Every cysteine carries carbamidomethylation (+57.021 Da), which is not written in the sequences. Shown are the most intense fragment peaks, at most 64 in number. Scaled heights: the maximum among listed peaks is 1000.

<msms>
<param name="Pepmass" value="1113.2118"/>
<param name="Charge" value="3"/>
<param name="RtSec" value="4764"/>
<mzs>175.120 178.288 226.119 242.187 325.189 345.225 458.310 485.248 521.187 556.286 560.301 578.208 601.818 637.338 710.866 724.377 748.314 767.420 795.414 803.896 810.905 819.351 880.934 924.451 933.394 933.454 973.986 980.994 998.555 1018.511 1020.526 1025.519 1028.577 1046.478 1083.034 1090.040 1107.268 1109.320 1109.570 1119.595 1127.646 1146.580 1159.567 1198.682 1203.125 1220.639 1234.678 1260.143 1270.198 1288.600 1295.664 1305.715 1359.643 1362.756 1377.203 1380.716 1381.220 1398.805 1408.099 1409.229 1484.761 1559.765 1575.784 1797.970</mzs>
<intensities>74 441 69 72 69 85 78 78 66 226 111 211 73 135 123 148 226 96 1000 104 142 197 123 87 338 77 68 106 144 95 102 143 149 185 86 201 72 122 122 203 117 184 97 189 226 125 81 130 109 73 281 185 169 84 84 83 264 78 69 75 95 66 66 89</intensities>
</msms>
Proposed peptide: no confident match
Precursor neutral mass: 3336.614 Da

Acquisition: Sample from Escherichia coli. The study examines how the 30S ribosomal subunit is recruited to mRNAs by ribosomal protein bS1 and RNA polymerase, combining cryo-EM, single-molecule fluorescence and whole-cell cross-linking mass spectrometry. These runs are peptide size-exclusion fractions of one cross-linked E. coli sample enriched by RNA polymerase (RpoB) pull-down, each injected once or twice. The sample: fraction: peptide SEC fraction 5. enzyme=trypsin. The measurements used Orbitrap Fusion Lumos as the mass spectrometer and HCD for fragmentation.